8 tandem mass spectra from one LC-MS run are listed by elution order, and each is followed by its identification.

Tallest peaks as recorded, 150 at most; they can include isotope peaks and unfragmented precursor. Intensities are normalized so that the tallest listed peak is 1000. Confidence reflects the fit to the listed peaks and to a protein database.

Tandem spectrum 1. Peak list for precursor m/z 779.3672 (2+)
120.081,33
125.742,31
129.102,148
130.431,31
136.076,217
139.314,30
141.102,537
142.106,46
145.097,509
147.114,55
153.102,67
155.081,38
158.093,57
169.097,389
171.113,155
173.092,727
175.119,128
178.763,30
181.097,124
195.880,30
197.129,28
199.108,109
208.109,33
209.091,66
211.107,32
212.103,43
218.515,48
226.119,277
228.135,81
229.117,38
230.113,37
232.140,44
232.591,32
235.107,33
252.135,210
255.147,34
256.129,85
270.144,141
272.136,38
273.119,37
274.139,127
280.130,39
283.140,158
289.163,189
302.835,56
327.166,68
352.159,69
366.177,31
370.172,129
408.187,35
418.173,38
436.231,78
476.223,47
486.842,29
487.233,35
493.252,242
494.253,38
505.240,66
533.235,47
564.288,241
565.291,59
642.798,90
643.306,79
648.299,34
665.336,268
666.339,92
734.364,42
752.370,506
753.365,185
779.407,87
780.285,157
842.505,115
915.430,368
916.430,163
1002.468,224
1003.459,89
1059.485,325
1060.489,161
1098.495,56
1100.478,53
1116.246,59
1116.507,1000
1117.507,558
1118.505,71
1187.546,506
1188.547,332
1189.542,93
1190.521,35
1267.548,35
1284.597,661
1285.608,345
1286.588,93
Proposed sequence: TATPAGGSYSTAGFGGR
Assignment confidence: very strong
Error: -1.3 ppm
Peak labels:
ion	m/z
y12	1116.507
b2	173.092
y14	1284.597
y12 iso1	1117.507
internal PA-CO	141.102
a2	145.097
y8	752.370
y13	1187.546
internal PA	169.097
y9	915.430
y14 iso1	1285.608
y13 iso1	1188.547
y11	1059.485
internal PAG	226.119
y7	665.336
y5	493.252
y6	564.288
y10	1002.468
Y immonium	136.076
internal ATP-H2O	252.135
y3	289.163
y9 iso1	916.430
y11 iso1	1060.489
internal PAGG	283.140
internal TP-CO	171.113
internal ATP	270.144
internal PAGGS	370.172
y1	175.119
b3	274.139
internal TP-H2O	181.097
internal TP	199.108
y13 iso2	1189.542
y7 iso1	666.339
y14^2	642.798
b3-H2O	256.129
y14^2 iso1	643.306
y4	436.231
y12 iso2	1118.505
internal TPAG	327.166
y6 iso1	565.291
y1-NH3	158.093
y12-H2O	1098.495
y5-NH3	476.223
internal PAGGSY	533.235
internal PA-CO iso1	142.106
y2	232.140
internal TAG-H2O	212.103
y8-H2O	734.364
y3-NH3	272.136
b2-H2O	155.081
y5 iso1	494.253
internal AGGS	273.119
internal TAG	230.113
F immonium	120.081

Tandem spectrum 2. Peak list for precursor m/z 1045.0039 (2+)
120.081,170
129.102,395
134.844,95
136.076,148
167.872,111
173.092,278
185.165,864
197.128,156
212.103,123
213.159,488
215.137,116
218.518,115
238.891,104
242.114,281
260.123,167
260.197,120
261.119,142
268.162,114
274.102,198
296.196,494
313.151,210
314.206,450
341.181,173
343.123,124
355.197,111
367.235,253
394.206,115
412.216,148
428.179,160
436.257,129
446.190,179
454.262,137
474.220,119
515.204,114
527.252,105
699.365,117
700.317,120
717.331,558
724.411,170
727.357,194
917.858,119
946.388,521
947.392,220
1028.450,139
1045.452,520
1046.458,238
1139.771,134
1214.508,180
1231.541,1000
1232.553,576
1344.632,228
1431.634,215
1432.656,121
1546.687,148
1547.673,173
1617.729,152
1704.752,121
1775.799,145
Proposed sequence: VITASADSIWVNDRDANNQ
Assignment confidence: very strong
Error: +2.9 ppm
Peak labels:
ion	m/z
y10	1231.541
a2	185.165
y10 iso1	1232.553
y6	717.331
y8	946.388
b3-H2O	296.196
b2	213.159
b3	314.206
internal TAS-H2O	242.114
internal TA	173.092
b4-H2O	367.235
y11	1344.632
y8 iso1	947.392
y12	1431.634
internal SAD	274.102
b8-H2O	727.357
y10-NH3	1214.508
y4	446.190
internal TAS	260.123
internal IT-H2O	197.128
y14	1617.729
y13	1546.687
y16	1775.799
y2	261.119
y9-NH3	1028.450
b5-H2O	454.262
y15	1704.752
internal IT	215.137

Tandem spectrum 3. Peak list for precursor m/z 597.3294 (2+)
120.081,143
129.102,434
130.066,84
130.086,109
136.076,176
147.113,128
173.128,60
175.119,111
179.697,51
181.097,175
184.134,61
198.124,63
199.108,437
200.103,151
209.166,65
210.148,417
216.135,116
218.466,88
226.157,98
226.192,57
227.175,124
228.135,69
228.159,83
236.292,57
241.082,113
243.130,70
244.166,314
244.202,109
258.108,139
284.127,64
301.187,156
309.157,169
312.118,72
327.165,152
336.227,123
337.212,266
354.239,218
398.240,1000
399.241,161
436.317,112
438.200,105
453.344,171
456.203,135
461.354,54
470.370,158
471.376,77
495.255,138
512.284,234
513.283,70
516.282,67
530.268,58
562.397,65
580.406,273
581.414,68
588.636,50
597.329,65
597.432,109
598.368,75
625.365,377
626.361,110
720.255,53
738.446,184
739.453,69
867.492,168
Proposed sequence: (fo)-VAQEIINPGPK
Assignment confidence: strong
Error: -0.8 ppm
Peak labels:
ion	m/z
y4	398.240
b2	199.108
y1-H2O	129.102
y6	625.365
y2	244.166
y5	512.284
y7	738.446
b2-H2O	181.097
b3-H2O	309.157
y8	867.492
y4 iso1	399.241
y3	301.187
b3	327.165
internal AQ	200.103
internal QE	258.108
y5-NH3	495.255
b4	456.203
y1	147.113
internal II	227.175
y1-NH3	130.086
b4-H2O	438.200
y2-H2O	226.157
y5 iso1	513.283
y7 iso1	739.453
internal IN	228.135
precursor^2	597.329

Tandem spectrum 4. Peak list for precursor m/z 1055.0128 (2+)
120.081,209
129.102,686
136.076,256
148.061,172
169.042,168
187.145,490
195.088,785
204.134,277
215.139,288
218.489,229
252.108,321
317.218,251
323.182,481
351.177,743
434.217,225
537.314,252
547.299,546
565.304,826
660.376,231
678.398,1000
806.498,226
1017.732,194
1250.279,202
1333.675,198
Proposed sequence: HGGVTLIKGPSGNDGGNSAEIE
Assignment confidence: strong
Error: -1.1 ppm
Peak labels:
ion	m/z
b7	678.398
b6	565.304
b2	195.088
b4	351.177
b6-H2O	547.299
internal TL-CO	187.145
a4	323.182
b3	252.108
internal TL	215.139
a6	537.314
b7-H2O	660.376
b8	806.498
b5-H2O	434.217
b14	1333.675
y1	148.061

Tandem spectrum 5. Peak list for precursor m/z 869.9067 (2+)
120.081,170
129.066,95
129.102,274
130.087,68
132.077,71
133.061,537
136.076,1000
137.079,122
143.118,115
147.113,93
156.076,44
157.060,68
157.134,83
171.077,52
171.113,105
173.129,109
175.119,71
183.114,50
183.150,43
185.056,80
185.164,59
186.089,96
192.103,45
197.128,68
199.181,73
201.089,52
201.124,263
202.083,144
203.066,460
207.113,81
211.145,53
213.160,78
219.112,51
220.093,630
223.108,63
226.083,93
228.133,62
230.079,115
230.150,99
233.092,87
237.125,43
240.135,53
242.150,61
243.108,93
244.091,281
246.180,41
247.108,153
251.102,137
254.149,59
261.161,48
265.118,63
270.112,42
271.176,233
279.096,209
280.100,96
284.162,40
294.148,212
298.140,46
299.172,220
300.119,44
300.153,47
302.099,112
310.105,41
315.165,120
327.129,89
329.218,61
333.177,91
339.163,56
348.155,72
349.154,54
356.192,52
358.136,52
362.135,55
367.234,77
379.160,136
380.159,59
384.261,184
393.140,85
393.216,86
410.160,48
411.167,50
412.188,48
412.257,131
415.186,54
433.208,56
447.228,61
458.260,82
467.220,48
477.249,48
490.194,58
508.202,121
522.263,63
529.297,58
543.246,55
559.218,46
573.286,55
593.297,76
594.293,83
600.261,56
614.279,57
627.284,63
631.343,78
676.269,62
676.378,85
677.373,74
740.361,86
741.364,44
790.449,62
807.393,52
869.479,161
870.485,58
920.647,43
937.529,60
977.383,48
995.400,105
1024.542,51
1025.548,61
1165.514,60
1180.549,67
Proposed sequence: AGDYTSVDEGIGAGLLSN
Assignment confidence: very strong
Error: -4.0 ppm
Peak labels:
ion	m/z
Y immonium	136.076
y2	220.093
y1	133.061
y2-NH3	203.066
b3	244.091
internal GIGA	299.172
y2-H2O	202.083
Y immonium iso1	137.079
b5	508.202
y3-H2O	315.165
internal DEG	302.099
b10	995.400
internal GAG	186.089
b2	129.066
b3-H2O	226.083
y3	333.177
y7	631.343
internal GIG	228.133
internal IGA	242.150
b12	1165.514
b5-H2O	490.194
b10-H2O	977.383
internal EGI	300.153

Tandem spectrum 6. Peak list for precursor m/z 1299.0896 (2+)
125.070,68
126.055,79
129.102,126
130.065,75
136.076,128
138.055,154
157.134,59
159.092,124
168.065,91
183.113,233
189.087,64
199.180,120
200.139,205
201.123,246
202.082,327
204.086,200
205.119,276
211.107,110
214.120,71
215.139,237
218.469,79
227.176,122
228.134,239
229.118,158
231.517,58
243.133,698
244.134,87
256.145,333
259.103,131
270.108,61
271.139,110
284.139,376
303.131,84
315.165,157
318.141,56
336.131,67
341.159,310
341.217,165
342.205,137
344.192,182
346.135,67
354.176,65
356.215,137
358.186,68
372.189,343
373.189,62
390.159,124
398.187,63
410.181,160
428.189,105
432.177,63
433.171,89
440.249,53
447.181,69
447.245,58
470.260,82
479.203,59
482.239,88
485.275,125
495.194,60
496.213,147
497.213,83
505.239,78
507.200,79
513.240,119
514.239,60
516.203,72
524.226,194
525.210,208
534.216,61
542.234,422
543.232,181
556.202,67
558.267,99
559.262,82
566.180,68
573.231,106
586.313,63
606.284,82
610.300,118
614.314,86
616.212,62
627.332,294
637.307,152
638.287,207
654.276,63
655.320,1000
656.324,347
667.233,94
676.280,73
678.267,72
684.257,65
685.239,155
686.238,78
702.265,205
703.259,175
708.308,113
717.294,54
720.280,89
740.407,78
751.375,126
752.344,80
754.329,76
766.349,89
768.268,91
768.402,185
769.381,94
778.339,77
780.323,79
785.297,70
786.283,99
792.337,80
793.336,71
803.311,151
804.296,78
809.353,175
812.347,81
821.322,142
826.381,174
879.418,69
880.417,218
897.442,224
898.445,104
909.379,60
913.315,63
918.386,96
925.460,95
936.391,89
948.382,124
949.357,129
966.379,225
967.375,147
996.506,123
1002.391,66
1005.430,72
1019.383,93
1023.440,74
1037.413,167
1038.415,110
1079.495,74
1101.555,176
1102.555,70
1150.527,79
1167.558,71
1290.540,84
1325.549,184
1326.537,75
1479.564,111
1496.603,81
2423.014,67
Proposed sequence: TSNSGSGETYAGNVGNPWGSNIIEVS
Assignment confidence: strong
Error: -1.2 ppm
Peak labels:
ion	m/z
y2	205.119
b10-H2O	966.379
b8-H2O	702.265
b14	1325.549
y10	1101.555
b8-NH3	703.259
b11-H2O	1037.413
b9-H2O	803.311
b10-H2O iso1	967.375
b9	821.322
Y immonium	136.076
W immonium	159.092
b4	390.159
b16-NH3	1479.564
b11-H2O iso1	1038.415
b7-H2O	573.231
b8	720.280
b3	303.131
b16	1496.603
b9-NH3	804.296
b6-H2O	516.203
y10 iso1	1102.555
b5	447.181
b2	189.087
b6	534.216
y4	447.245

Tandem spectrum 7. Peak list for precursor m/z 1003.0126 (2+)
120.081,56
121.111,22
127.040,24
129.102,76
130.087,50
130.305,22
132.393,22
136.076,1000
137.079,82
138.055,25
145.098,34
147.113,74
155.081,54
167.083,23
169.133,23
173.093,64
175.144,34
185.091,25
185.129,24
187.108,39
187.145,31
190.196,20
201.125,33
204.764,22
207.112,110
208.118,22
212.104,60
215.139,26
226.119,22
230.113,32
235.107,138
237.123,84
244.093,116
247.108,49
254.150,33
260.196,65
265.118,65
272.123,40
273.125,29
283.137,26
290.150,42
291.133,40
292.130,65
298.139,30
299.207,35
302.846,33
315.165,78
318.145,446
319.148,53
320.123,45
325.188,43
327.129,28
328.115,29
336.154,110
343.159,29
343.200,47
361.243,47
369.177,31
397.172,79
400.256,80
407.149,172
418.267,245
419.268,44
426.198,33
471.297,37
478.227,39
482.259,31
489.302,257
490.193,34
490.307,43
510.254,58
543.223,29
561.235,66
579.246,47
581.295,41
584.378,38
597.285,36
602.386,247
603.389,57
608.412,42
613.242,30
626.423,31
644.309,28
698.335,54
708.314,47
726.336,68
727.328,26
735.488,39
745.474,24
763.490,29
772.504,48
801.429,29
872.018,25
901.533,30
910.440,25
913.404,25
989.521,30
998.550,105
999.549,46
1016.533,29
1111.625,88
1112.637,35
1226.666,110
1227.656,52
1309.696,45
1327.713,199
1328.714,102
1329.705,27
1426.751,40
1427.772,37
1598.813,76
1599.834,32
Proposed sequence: ATYAGDVTDID(-h2o)EGILAGTLK
Assignment confidence: strong
Error: +2.7 ppm
Peak labels:
ion	m/z
Y immonium	136.076
b3-H2O	318.145
y5	489.302
y6	602.386
y4	418.267
y13	1327.713
internal YA	235.107
internal AGD	244.093
y12	1226.666
internal YA-CO	207.112
b3	336.154
y10	998.550
y13 iso1	1328.714
y11	1111.625
internal TY-CO	237.123
Y immonium iso1	137.079
y4-H2O	400.256
internal ID(-h2o)EG	397.172
y1-H2O	129.102
y16	1598.813
y1	147.113
b6-H2O	561.235
y2	260.196
internal TY	265.118
internal YAG	292.130
b2	173.093
internal AGT-H2O	212.104
y6 iso1	603.389
b2-H2O	155.081
b3-H2O iso1	319.148
y1-NH3	130.087
internal TY-H2O	247.108
y8	772.504
internal LAGT	343.200
b6	579.246
y3	361.243
y10 iso1	999.549
y13-H2O	1309.696
y4 iso1	419.268
y5 iso1	490.307
y14	1426.751
internal GDV	272.123
y6-H2O	584.378
y5-H2O	471.297
y11 iso1	1112.637
a2	145.098
internal VT	201.125
internal AGT	230.113
internal TL-CO	187.145
y9	901.533
internal AGDV	343.159
y13 iso2	1329.705
internal TL	215.139
internal LA	185.129
internal YA-CO iso1	208.118

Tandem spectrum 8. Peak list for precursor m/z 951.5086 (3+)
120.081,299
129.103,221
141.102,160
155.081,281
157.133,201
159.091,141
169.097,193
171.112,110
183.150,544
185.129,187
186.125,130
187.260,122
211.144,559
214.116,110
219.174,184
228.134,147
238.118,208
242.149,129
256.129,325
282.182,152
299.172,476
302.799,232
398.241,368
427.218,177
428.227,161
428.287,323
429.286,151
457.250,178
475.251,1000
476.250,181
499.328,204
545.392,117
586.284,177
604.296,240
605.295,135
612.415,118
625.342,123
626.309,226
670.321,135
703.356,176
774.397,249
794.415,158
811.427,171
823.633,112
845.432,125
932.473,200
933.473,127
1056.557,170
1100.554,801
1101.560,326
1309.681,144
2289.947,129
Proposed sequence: ALNVVGAWGPTIDFPIVPASAAVEPSSGK at M+2
Assignment confidence: strong
Peak labels:
ion	m/z
y5	475.251
y12	1100.554
internal PI	211.144
internal PI-CO	183.150
b3	299.172
b4	398.241
y12 iso1	1101.560
internal GPT	256.129
F immonium	120.081
internal GP	155.081
y8	774.397
y6	604.296
y1-H2O	129.103
internal GPT-H2O	238.118
a2	157.133
y10	932.473
internal PA	169.097
b2	185.129
y5 iso1	476.250
internal PTID	427.218
y6-H2O	586.284
y7	703.356
internal PA-CO	141.102
b8-NH3	794.415
internal LN	228.134
W immonium	159.091
y6 iso1	605.295
y2-H2O	186.125
internal AAV	242.149
y10 iso1	933.473
y9	845.432
internal AV	171.112

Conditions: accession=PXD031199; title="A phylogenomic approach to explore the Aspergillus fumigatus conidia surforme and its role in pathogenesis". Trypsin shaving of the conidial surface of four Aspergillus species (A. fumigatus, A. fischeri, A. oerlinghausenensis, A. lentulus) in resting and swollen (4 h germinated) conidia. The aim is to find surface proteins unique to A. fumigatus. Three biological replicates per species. Recorded for this sample: material: conidial surface peptides (trypsin shaving); medium: potato dextrose agar. The protein sample was treated with trypsin for digestion. MS used: Q Exactive HF.